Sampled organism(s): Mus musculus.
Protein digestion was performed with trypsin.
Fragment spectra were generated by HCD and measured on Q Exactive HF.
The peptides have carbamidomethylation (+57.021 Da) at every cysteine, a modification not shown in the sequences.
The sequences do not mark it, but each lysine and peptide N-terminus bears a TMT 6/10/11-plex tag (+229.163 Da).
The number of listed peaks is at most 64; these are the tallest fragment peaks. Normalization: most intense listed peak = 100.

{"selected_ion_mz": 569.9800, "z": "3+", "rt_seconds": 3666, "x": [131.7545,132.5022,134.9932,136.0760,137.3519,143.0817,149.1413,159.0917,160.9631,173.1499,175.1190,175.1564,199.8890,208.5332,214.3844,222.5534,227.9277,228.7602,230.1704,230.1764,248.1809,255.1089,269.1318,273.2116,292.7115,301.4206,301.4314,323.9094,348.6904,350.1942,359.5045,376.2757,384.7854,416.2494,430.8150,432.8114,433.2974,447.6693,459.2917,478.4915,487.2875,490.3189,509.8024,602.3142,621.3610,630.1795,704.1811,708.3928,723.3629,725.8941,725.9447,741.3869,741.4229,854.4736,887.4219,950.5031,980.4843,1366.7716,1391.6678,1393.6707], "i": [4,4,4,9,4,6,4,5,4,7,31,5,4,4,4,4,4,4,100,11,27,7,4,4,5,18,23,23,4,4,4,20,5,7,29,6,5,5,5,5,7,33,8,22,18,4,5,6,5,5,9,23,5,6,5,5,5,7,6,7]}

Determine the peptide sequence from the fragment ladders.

Precursor m/z = 569.9800, charge = 3+, neutral mass = 1706.918 Da.

y series from the C-terminal end, starting value H2O + H+ (19.018):
y1 376.2757: +357.2579 = K(+229.16)
y2 433.2974: +57.0217 = G
y3 490.3189: +57.0215 = G
y4 621.3610: +131.0421 = M
y5 708.3928: +87.0318 = S
Last y -> MH+ (whole peptide): 999.53 = an unread stretch

b-ion series, N-terminus onward, starting at 1.007 (a proton):
b1 416.2494: +415.2421 = W with the terminal +229.16
b2 487.2875: +71.0381 = A
b3 602.3142: +115.0267 = D

The complement of y 708.3928 lies 398.23 from b 602.3142: an unread stretch

The steps fix WAD<398.23>SMGGK, where a mass stands for residues that they leave open.

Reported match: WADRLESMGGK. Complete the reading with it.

RLE weighs 398.228, for the gap of 398.23.
The peptide's calculated mass is 1706.918 Da.

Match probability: 99%
Peaks accounted for:
- 376.2757: y1
- 433.2974: y2
- 490.3189: y3
- 621.3610: y4
- 708.3928: y5
- 416.2494: b1
- 487.2875: b2
- 602.3142: b3
- 741.3869: b4-NH3
- 854.4736: b5-NH3
- 459.2917: a2
- 159.0917: imm(W)
- 230.1704: tag ion